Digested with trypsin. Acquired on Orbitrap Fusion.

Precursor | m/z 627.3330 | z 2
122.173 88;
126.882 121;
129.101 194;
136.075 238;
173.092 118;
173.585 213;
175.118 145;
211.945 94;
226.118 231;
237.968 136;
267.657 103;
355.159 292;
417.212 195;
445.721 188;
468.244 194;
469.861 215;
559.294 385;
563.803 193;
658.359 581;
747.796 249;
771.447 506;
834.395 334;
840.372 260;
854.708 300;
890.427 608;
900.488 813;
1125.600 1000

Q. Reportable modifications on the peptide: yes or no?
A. No modifications to list.

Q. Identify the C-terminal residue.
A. Arginine (R)

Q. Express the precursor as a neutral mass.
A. That works out to 1252.651 Da: (m/z − 1.00728) × 2.

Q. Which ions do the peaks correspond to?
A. {"y1": 175.118, "y5": 559.294, "y6": 658.359, "y7": 771.447, "y8": 900.488, "y10": 1125.600, "b3": 226.118, "internal PQE": 355.159, "internal PQEI": 468.244}

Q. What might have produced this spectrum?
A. GAPQEIVAANQR - 99%